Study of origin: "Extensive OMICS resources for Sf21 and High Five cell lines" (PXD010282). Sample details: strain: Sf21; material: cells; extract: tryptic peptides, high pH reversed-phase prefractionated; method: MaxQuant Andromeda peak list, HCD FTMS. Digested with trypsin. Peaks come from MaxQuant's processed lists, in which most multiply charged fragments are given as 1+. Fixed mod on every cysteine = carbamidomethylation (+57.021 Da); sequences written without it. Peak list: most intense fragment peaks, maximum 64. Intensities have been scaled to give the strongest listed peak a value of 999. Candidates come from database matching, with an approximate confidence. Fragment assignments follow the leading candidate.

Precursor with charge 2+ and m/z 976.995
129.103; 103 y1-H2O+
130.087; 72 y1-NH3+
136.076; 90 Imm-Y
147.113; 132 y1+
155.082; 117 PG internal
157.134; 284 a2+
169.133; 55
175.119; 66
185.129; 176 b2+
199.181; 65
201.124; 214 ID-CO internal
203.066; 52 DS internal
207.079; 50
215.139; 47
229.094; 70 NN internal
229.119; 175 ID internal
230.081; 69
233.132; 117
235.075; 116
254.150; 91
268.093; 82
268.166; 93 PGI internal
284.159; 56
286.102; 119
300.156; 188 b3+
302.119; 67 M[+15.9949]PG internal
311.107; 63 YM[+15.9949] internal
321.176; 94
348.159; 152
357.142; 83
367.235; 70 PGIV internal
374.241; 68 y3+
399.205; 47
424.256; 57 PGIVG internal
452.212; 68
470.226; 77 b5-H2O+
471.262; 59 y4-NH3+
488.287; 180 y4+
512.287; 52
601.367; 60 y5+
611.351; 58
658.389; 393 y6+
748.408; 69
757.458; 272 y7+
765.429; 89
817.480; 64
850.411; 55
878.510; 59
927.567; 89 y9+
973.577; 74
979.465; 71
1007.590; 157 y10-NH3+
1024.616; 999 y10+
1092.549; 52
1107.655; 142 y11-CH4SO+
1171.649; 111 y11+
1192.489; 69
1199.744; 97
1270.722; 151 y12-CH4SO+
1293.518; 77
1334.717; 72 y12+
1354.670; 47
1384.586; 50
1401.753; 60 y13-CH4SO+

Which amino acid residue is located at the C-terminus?
Lysine [K].

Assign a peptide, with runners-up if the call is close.
1. AIDSTMYM[+15.9949]PGIVGLNNIK - near certain

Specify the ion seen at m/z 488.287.
The signal at m/z 488.287 is annotated y4+: the last 4 residues (NNIK), charge 1+.

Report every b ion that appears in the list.
b2 and b3.

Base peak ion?
m/z 1024.616 represents y10+, namely the last 10 residues (PGIVGLNNIK), charge 1+.